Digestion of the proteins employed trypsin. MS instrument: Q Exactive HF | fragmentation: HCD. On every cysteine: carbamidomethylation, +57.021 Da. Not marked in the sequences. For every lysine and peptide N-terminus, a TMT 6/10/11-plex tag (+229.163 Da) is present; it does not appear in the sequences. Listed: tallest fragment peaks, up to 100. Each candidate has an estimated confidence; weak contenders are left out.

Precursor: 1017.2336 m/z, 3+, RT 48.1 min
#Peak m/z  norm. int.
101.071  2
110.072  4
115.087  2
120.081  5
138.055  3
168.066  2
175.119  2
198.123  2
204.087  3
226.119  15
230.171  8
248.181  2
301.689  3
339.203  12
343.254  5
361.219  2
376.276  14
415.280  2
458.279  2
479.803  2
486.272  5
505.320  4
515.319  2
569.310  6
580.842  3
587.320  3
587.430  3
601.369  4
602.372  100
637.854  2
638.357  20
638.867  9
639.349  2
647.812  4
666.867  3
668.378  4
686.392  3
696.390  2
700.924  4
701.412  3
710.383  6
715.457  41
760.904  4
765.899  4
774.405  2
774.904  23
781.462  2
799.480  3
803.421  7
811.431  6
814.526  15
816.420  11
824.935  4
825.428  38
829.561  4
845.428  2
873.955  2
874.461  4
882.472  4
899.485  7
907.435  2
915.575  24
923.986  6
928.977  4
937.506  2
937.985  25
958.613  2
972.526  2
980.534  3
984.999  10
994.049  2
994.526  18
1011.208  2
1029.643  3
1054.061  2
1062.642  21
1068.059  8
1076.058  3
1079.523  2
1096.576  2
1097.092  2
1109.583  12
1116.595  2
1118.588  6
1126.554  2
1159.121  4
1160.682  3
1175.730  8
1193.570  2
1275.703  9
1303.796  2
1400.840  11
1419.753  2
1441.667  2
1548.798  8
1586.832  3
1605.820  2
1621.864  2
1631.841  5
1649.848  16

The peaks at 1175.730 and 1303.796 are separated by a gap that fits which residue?
Delta = 128.066; match: glutamine (Q) (residue mass 128.059).

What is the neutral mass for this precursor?
With 1.00728 as the proton mass, (m/z − 1.00728) × 3 = 3048.679 Da.

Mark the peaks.
101.071 = Q immonium; 120.081 = F immonium; 198.123 = int(PQ-CO); 226.119 = int(PQ); 230.171 = tag ion; 301.689 = y3 2+; 339.203 = int(PQL); 376.276 = y1; 415.280 = b3 2+; 479.803 = b4 2+; 486.272 = int(PQLF); 505.320 = y2; 515.319 = b5 2+; 580.842 = b6 2+; 587.320 = int(PQLFT); 587.430 = b1; 602.372 = y3; 638.357 = b7 2+; 666.867 = b8 2+; 686.392 = int(PQLFTV); 700.924 = y10 2+; 710.383 = b9 2+; 715.457 = y4; 765.899 = b10-H2O 2+; 774.904 = b10 2+; 814.526 = y5; 816.420 = b11-H2O 2+; 825.428 = b11 2+; 829.561 = b3; 873.955 = b12 2+; 915.575 = y6; 928.977 = b13-H2O 2+; 937.985 = b13 2+; 994.526 = b14 2+; 1029.643 = b5; 1062.642 = y7; 1068.059 = b15 2+; 1109.583 = b16-H2O 2+; 1118.588 = b16 2+; 1159.121 = b17-H2O 2+; 1160.682 = b6; 1175.730 = y8; 1275.703 = b7; 1303.796 = y9; 1400.840 = y10; 1419.753 = b9; 1548.798 = b10; 1621.864 = a11; 1631.841 = b11-H2O; 1649.848 = b11

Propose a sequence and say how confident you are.
KIEEAMDGSETPQLFTVLPEK
Posterior probability: 99%

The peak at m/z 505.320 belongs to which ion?
The peak at m/z 505.320 is the ion y2, which here means the last 2 residues (EK), charge 1+.

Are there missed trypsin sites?
1: after K1.